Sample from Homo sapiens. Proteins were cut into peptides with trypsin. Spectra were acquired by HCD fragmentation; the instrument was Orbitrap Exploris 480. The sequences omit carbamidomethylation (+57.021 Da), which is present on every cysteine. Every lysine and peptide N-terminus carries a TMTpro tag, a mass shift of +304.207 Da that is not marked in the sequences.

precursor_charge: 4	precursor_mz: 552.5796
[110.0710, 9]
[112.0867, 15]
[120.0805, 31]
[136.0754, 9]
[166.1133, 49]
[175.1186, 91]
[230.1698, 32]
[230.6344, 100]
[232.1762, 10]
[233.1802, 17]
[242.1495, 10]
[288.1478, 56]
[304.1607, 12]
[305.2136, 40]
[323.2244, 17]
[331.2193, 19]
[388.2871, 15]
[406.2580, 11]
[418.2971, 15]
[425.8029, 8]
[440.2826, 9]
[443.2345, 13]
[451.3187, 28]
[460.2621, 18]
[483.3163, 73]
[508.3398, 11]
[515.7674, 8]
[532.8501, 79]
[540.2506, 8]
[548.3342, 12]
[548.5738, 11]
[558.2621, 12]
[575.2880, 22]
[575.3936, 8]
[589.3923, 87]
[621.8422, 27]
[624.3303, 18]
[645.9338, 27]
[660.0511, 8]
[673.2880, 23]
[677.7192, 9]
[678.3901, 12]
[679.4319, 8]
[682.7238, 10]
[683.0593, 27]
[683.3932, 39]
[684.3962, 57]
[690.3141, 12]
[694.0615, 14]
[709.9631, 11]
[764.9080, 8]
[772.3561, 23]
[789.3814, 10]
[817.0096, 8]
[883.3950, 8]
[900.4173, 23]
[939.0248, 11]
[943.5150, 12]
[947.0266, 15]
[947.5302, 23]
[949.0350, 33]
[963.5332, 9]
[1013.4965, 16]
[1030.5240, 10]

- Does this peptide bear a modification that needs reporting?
  None.

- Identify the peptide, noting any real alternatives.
  LKDVLLQVDDERR (confidence 0.99)

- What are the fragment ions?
  * 112.0867 = immonium R-NH3
* 166.1133 = y2++
* 175.1186 = y1+
* 230.6344 = y3++
* 242.1495 = internal-LQ
* 288.1478 = y4++
* 305.2136 = cleaved tag
* 331.2193 = y2+
* 418.2971 = b1+
* 425.8029 = b2++
* 443.2345 = y3-NH3+
* 460.2621 = y3+
* 483.3163 = b3++
* 515.7674 = y8++
* 532.8501 = b4++
* 548.3342 = internal-KD
* 558.2621 = y4-NH3+
* 575.2880 = y4+
* 589.3923 = b5++
* 621.8422 = y10++
* 645.9338 = b6++
* 673.2880 = y5-NH3+
* 690.3141 = y5+
* 709.9631 = b7++
* 772.3561 = y6-NH3+
* 789.3814 = y6+
* 817.0096 = b9++
* 900.4173 = y7-NH3+
* 1013.4965 = y8-NH3+
* 1030.5240 = y8+

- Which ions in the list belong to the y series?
  y1, y2, y3, y4, y5, y6, y8 and y10.

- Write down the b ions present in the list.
  b1, b2, b3, b4, b5, b6, b7 and b9.